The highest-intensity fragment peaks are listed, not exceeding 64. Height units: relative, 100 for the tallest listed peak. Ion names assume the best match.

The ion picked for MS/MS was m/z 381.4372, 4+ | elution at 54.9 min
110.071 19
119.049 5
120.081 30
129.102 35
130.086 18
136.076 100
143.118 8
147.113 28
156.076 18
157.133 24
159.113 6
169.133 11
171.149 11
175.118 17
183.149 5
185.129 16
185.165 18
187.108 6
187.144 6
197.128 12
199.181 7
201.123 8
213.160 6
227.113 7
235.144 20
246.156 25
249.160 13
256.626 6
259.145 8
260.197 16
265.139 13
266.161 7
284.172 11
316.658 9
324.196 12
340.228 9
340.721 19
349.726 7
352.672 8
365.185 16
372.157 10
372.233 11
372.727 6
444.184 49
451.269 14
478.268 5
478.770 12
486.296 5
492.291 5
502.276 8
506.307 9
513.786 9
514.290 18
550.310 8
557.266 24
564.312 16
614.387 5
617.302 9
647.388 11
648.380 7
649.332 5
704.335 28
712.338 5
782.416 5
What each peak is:
y1 +K	147.113
y2 +H	284.172
y4 +AF	502.276
y5 +D	617.302
y6 +S	704.335
y6++	352.672
b4	444.184
b5 +L	557.266
y1-H2O	129.102
y1-NH3	130.086
y2-H2O	266.161
b3-H2O++	156.076
imm. H	110.071
imm. F	120.081
imm. Y	136.076
Assignment: GRDDLYVSDAFHK, probability 99%
Modifications: none | Elemental formula: C67H99N19O22 | Matched intensity: 43% | Source protein: Antithrombin-III (SERPINC1, P01008) | Species: Homo sapiens | Measured neutral mass: 1521.720 Da | Termini: one end was not made by the enzyme | Order not shown by the fragments: G1-D4, Y6-V7, A10-F11

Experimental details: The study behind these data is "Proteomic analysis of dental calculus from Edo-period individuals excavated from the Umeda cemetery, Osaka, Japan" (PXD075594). This sample is of Homo sapiens origin. Conditions of this sample: material: dental calculus (archaeological). Proteins were subjected to digestion with trypsin. Fragmentation was carried out by HCD, with Q Exactive Plus as the instrument.